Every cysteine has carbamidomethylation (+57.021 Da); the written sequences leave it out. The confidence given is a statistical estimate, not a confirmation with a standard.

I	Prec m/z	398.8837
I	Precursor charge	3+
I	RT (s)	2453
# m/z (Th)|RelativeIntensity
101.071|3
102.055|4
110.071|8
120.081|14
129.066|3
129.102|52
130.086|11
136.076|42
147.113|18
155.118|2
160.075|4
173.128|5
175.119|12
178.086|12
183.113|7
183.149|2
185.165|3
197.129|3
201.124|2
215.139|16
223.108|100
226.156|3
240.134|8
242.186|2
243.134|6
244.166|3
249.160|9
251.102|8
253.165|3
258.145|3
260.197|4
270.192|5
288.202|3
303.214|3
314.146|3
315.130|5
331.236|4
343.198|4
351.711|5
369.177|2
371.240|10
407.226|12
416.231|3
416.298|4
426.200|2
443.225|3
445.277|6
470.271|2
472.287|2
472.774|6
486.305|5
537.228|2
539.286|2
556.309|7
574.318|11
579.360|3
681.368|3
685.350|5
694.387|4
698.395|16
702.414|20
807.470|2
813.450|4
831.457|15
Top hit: SYIEKENALK (0.99)
Modifications: none
Elemental formula: C53H87N13O18
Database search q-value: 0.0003
Measured neutral mass: 1193.629 Da
Order taken from the database: S1-Y2
Peak labels:
- immonium E, 102.055
- y1-18, 129.102
- y1-17, 130.086
- immonium Y, 136.076
- y1, 147.113
- int. IE-28, 215.139
- a2, 223.108
- int. EK-18, 240.134
- y2-18, 242.186
- int. IE, 243.134
- b2, 251.102
- int. EK, 258.145
- y2, 260.197
- int. ENA, 315.130
- y3, 331.236
- y6-17^2, 343.198
- y6^2, 351.711
- y7-18^2, 407.226
- y7^2, 416.231
- int. KENA, 443.225
- y4, 445.277
- y8^2, 472.774
- y5-18, 556.309
- y5, 574.318
- y6, 702.414
- y7-18, 813.450
- y7, 831.457

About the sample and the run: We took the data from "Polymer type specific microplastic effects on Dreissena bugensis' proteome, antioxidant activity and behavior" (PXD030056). Species sampled: Dreissena rostriformis bugensis. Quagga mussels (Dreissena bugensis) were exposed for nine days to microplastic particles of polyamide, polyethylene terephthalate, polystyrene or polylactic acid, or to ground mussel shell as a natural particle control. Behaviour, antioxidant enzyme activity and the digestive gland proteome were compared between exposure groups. Sample conditions: material: digestive gland. The peptides result from digestion with trypsin. Measured on Q Exactive HF-X.